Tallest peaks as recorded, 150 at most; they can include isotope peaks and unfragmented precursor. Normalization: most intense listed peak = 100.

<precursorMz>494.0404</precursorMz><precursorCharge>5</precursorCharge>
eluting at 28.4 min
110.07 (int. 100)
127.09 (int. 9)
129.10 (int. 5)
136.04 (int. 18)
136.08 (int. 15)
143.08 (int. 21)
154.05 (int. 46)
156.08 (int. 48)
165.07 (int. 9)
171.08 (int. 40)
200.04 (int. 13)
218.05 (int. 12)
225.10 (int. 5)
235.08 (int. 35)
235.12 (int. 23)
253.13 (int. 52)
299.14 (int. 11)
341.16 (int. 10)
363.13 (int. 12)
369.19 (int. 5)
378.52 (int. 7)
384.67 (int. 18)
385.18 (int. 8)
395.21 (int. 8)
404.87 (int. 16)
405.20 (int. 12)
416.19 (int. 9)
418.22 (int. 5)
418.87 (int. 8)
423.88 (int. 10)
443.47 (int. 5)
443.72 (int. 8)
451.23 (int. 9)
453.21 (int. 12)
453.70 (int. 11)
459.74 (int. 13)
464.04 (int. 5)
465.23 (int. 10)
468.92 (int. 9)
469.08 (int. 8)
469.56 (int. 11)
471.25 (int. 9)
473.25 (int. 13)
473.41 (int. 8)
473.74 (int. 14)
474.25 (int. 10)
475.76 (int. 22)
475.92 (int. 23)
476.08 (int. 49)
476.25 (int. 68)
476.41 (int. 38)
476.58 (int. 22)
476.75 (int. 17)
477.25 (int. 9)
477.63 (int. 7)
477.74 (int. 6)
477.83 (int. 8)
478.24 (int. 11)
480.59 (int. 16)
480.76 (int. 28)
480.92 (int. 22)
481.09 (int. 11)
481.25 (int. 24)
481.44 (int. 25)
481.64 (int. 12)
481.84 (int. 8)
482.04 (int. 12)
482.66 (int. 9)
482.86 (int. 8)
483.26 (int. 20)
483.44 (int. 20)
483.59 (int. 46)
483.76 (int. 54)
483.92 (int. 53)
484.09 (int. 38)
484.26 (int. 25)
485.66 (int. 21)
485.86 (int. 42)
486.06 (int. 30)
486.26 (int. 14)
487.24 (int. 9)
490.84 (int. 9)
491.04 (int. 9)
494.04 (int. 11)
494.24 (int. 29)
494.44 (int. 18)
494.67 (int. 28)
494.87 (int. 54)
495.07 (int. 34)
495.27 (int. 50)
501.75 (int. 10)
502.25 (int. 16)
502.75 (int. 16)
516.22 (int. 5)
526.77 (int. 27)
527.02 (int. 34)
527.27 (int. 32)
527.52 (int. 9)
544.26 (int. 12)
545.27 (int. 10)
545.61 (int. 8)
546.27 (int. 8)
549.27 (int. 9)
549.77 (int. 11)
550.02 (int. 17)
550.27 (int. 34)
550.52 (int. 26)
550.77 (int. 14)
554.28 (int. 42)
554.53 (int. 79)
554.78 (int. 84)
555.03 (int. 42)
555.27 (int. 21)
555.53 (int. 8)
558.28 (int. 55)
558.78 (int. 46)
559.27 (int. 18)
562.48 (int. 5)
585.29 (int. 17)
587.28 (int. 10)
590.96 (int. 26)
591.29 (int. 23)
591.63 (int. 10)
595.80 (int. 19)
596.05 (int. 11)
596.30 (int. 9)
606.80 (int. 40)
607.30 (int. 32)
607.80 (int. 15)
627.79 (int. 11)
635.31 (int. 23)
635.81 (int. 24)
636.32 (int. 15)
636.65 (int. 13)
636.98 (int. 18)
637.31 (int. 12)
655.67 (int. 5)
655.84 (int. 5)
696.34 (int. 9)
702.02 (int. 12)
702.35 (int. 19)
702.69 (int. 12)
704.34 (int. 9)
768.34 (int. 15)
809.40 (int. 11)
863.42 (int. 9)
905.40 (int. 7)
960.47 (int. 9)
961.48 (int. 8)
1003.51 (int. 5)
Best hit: SM[Oxidation]QPVHHLNHGPPLHSHQYPH - 99%
PTMs: oxidation on M2 | Formula: C109H156N36O29S | Calculated mass: 2465.1560 Da | Share of listed intensity explained: 32% | Protein match: Homeobox protein Meis1 (MEIS1, O00470) | Protein positions: 32-52 | Observed mass: 2465.166 Da
Peak identities: y1 = 156.08, y2 = 253.13, y3 = 416.19, y4 = 544.26, y5 2+ = 341.16, y6 = 768.34, y6 2+ = 384.67, y7 = 905.40, y7 2+ = 453.21, y9 2+ = 558.28, y10 2+ = 606.80, y10 3+ = 404.87, y11 2+ = 635.31, y11 3+ = 423.88, y12 3+ = 469.56, y14 3+ = 545.27, y15 3+ = 590.96, y18 3+ = 702.02, b2 = 235.08, b3 = 363.13, b11 2+ = 627.79, b11 3+ = 418.87, y2-H2O = 235.12, y9-H2O 2+ = 549.27, b2-CH4SO = 171.08, b3-CH4SO = 299.14, parent 5+ = 494.04, internal PVHH = 471.25, internal SHQY = 516.22, imm. H = 110.07, imm. Y = 136.08, y6 2+ isotope = 385.18, y10 3+ isotope = 405.20, y7 2+ isotope = 453.70, parent 5+ isotope = 494.24, parent 5+ 2nd isotope = 494.44, y14 3+ isotope = 545.61, y9-H2O 2+ isotope = 549.77, y9 2+ isotope = 558.78, y15 3+ isotope = 591.29, y10 2+ isotope = 607.30, y10 2+ 2nd isotope = 607.80, y11 2+ isotope = 635.81, y11 2+ 2nd isotope = 636.32, y18 3+ isotope = 702.35, y18 3+ 2nd isotope = 702.69

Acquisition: The sample analysed here came from Homo sapiens. These are HCD spectra.